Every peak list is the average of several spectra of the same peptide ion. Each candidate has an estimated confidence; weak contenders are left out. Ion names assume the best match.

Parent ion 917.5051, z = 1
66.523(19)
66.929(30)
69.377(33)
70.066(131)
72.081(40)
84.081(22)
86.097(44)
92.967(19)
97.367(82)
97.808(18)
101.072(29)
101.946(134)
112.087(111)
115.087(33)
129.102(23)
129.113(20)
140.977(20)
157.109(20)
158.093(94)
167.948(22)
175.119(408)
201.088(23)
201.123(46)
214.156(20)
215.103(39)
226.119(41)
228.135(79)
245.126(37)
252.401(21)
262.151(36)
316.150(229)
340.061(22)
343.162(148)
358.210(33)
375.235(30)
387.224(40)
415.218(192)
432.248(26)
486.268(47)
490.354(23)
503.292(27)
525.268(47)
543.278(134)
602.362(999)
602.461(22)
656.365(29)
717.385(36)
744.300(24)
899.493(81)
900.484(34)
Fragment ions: 175.119 (y1 +R); 262.151 (y2 +S); 375.235 (y3 +I); 503.292 (y4 +Q); 602.362 (y5 +V); 717.385 (y6 +D); 201.123 (b2 +SI); 316.150 (b3 +D); 415.218 (b4 +V); 543.278 (b5 +Q); 656.365 (b6 +I); 157.109 (y1-18); 486.268 (y4-17); 525.268 (b5-18); 387.224 (a4); 899.493 (parent-18); 900.484 (parent-17); 215.103 (DV internal); 228.135 (VQ internal); 343.162 (DVQ internal); 72.081 (Imm-V); 86.097 (Imm-L/I); 101.072 (Imm-Q); 112.087 (Imm-R-17); 129.113 (Imm-R)
Best candidate: SIDVQISR (0.99)
Modified residues: none | Protein match: DNA-binding dual transcriptional regulator OmpR (ompR, P0AA16) | Location: 200-207 | Species: Escherichia coli | Order taken from the database: S1-I2

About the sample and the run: The biological source of the sample is Escherichia coli. Fragmentation | HCD.